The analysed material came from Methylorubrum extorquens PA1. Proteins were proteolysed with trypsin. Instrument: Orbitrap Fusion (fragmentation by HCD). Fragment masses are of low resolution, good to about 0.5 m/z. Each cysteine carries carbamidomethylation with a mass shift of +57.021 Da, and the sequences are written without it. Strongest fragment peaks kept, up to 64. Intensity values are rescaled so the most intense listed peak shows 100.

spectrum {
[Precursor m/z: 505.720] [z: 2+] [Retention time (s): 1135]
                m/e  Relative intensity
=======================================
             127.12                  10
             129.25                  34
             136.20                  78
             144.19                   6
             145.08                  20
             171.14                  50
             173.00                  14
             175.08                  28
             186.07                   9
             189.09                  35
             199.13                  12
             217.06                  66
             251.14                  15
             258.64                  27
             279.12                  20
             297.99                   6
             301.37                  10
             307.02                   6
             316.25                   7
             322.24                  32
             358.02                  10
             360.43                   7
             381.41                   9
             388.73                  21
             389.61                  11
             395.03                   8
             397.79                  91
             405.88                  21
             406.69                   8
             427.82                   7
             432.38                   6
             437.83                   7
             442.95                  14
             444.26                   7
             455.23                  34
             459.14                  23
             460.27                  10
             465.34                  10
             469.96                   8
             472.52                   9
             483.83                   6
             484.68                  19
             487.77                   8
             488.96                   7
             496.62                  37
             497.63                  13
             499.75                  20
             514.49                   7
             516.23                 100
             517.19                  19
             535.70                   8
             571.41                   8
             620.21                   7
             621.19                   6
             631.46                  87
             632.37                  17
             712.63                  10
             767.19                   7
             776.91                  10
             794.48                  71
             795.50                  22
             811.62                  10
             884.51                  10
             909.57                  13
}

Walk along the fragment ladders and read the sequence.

Precursor m/z 505.720, charge 2+, neutral mass 1009.425 Da.

Take water plus a proton (19.018) as the start and read the y series from the C-terminus:
y1 175.08: +156.06 = R
y2 322.24: +147.16 = F
y3 459.14: +136.90 = H
y4 516.23: +57.09 = G
y5 631.46: +115.23 = D
y6 794.48: +163.02 = Y
y7 909.57: +115.09 = D
The gap from the last y ion to the whole peptide (MH+) is 100.86, which corresponds to T

The match is the peptide TDYDGHFR. Its calculated mass is 1009.425 Da.

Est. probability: 0.99
Annotation: Imm-Y at 136.20; y1 at 175.08; a2 at 189.09; b2-H2O at 199.13; b2 at 217.06; y4^2+ at 258.64; y5^2+ at 316.25; y2 at 322.24; y6^2+ at 397.79; y7^2+ at 455.23; y3 at 459.14; precursor-H2O^2+ at 496.62; y4 at 516.23; y4 isotope at 517.19; y5 at 631.46; y5 isotope at 632.37; y6 at 794.48; y6 isotope at 795.50; y7 at 909.57